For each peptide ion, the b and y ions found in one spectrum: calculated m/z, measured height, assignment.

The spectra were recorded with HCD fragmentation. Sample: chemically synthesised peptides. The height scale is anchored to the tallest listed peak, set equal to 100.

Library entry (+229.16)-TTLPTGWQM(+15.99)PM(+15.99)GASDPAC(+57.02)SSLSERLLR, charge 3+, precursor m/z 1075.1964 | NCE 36
175.119|7[y1] 279.198|1[y4(2+)]
331.218|3[b1] 401.287|2[y3]
432.266|7[b2] 530.809|1[y9(2+)]
545.350|12[b3] 557.388|2[y4]
610.824|1[y10(2+)] 694.869|100[y12(2+)]
743.450|2[b5] 800.472|6[b6]
859.928|2[y16(2+)] 986.551|5[b7]
1114.609|7[b8] 1261.645|2[b9]
1388.731|8[y12]

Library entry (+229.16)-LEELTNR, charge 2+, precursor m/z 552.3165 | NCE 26
175.119|72[y1] 343.254|52[b1]
472.297|20[b2] 503.294|100[y4]
601.339|87[b3] 632.336|58[y5]
714.424|51[b4] 761.379|62[y6]
815.471|55[b5] 929.514|65[b6]

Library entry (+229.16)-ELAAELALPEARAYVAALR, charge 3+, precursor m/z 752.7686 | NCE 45
175.119|70[y1] 288.203|5[y2]
359.213|48[b1] 430.277|9[y4]
460.277|2[y8(2+)] 472.297|29[b2]
495.796|15[y9(2+)] 529.346|7[y5]
543.334|41[b3] 608.844|4[y11(2+)]
614.371|49[b4] 692.409|10[y6]
743.414|100[b5] 757.446|7[y14(2+)]
763.446|17[y7] 821.967|2[y15(2+)]
856.498|33[b6] 864.480|3[b14(2+)]
893.005|3[y17(2+)] 927.535|25[b7]
949.547|6[y18(2+)] 990.584|3[y9]
1040.619|5[b8] 1041.594|4[b18(2+)]
1216.680|4[y11]

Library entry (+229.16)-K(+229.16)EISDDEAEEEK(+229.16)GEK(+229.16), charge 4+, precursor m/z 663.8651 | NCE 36
294.218|4[b1(2+)] 358.739|44[b2(2+)]
376.276|37[y1] 415.281|26[b3(2+)]
458.797|17[b4(2+)] 460.302|39[y4(2+)]
505.318|7[y2] 516.310|97[b5(2+)]
524.824|40[y5(2+)] 562.340|44[y3]
573.824|100[b6(2+)] 589.345|33[y6(2+)]
638.345|45[b7(2+)] 653.866|19[y7(2+)]
673.864|25[b8(2+)] 689.385|36[y8(2+)]
697.707|13[b12(3+)] 716.714|3[b13(3+)]
738.385|26[b9(2+)] 753.906|41[y9(2+)]
759.728|10[b14(3+)] 802.906|23[b10(2+)]
811.420|36[y10(2+)] 867.428|12[b11(2+)]
868.933|11[y11(2+)] 912.449|20[y12(2+)]
968.991|10[y13(2+)] 1031.614|4[b5]
1033.512|4[y14(2+)] 1139.089|3[b14(2+)]
1146.641|4[b6]

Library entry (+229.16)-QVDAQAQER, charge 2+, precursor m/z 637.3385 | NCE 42
175.119|91[y1] 304.162|8[y2]
358.229|61[b1] 432.220|10[y3]
457.297|23[b2] 503.257|7[y4]
572.324|100[b3] 631.316|7[y5]
643.361|41[b4] 702.353|100[y6]
771.420|48[b5] 817.380|18[y7]
842.457|26[b6] 916.448|32[y8]
970.516|10[b7]

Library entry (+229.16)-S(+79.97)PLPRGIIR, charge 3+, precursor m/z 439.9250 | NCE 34
175.119|30[y1] 288.203|2[y2]
307.708|1[y5(2+)] 356.235|90[y6(2+)]
397.169|37[b1] 412.777|3[y7(2+)]
430.733|1[b5(2+)] 458.309|15[y4]
459.244|2[b6(2+)] 461.303|100[y8(2+)]
494.221|1[b2] 515.786|4[b7(2+)]
572.328|1[b8(2+)] 607.305|8[b3]

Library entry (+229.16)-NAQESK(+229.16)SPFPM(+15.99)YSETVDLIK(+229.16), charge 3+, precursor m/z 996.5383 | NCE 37
344.213|21[b1] 376.276|85[y1]
415.250|17[b2] 489.360|35[y2]
543.309|17[b3] 558.824|25[b6(2+)]
602.340|56[b7(2+)] 602.444|64[y3]
650.867|7[b8(2+)] 672.351|19[b4]
717.471|43[y4] 724.401|100[b9(2+)]
759.383|9[b5] 770.910|4[y11(2+)]
772.927|6[b10(2+)] 816.539|19[y5]
846.445|7[b11(2+)] 917.587|22[y6]
1116.641|11[b6] 1133.661|18[y8]
1193.585|3[b17(2+)] 1203.673|12[b7]
1296.725|8[y9] 1447.795|9[b9]

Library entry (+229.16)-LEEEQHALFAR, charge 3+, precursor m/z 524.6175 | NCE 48
175.119|91[y1] 246.156|18[y2]
343.254|67[b1] 357.706|5[y6(2+)]
393.224|28[y3] 472.297|100[b2]
498.253|4[b6(2+)] 506.309|45[y4]
533.772|2[b7(2+)] 577.346|65[y5]
601.339|83[b3] 714.405|11[y6]
730.382|47[b4] 842.463|3[y7]
858.441|19[b5] 971.506|1[y8]

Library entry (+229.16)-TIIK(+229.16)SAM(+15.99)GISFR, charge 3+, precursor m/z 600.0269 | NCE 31
175.119|100[y1] 322.187|14[y2]
331.218|34[b1] 409.219|15[y3]
444.302|23[b2] 457.826|45[b4(2+)]
501.342|30[b5(2+)] 536.860|76[b6(2+)]
557.386|17[b3] 610.378|29[b7(2+)]
621.347|14[y9(2+)] 638.889|43[b8(2+)]
677.889|19[y10(2+)] 695.431|45[b9(2+)]
726.360|11[y6] 734.431|37[y11(2+)]
738.947|49[b10(2+)] 812.481|41[b11(2+)]
884.429|12[y8]

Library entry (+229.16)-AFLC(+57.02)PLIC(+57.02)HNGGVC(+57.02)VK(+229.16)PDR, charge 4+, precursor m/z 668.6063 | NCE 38
175.119|37[y1] 290.146|1[y2]
301.207|18[b1] 372.732|2[y4(2+)]
387.199|16[y3] 422.266|1[y5(2+)]
448.276|50[b2] 489.928|8[y11(3+)]
502.281|3[y6(2+)] 543.271|2[y12(3+)]
551.816|1[y7(2+)] 561.360|76[b3]
580.326|5[y8(2+)] 608.837|23[y9(2+)]
651.012|2[y15(3+)] 665.859|40[y10(2+)]
671.354|3[b9(2+)] 721.390|100[b4]
734.388|22[y11(2+)] 744.457|4[y4]
814.403|29[y12(2+)] 818.443|4[b5]
870.945|11[y13(2+)] 927.487|4[y14(2+)]
931.527|32[b6] 976.014|4[y15(2+)]
1003.556|8[y6] 1044.611|7[b7]
1159.646|4[y8] 1204.642|4[b8]
1216.667|12[y9] 1330.710|13[y10]
1467.769|3[y11]

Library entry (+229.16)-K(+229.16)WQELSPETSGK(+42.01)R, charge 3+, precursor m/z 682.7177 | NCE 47
175.119|100[y1] 294.218|33[b1(2+)]
345.224|7[y2] 387.257|25[b2(2+)]
402.246|15[y3] 451.287|87[b3(2+)]
489.278|25[y4] 515.808|87[b4(2+)]
572.350|24[b5(2+)] 573.293|8[y10(2+)]
587.428|35[b1] 590.326|47[y5]
615.866|16[b6(2+)] 719.368|17[y6]
773.507|6[b2] 816.421|38[y7]
901.566|13[b3] 903.453|20[y8]
1016.537|11[y9] 1030.609|10[b4]
1145.580|5[y10] 1273.638|5[y11]
1459.718|5[y12]

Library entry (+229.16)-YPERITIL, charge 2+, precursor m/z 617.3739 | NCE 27
132.102|3[y1] 245.186|12[y2]
388.219|13[b4(2+)] 444.761|7[b5(2+)]
495.285|48[b6(2+)] 551.827|100[b7(2+)]
775.430|3[b4] 888.514|8[b5]
989.562|11[b6] 1102.646|3[b7]

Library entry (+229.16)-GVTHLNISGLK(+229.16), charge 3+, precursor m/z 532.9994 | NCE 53
287.192|44[b1] 312.687|27[b4(2+)]
369.229|2[b5(2+)] 376.276|27[y1]
386.260|82[b2] 426.250|3[b6(2+)]
487.308|100[b3] 546.381|8[y3]
606.369|3[y9(2+)] 624.367|15[b4]
633.413|11[y4] 746.497|1[y5]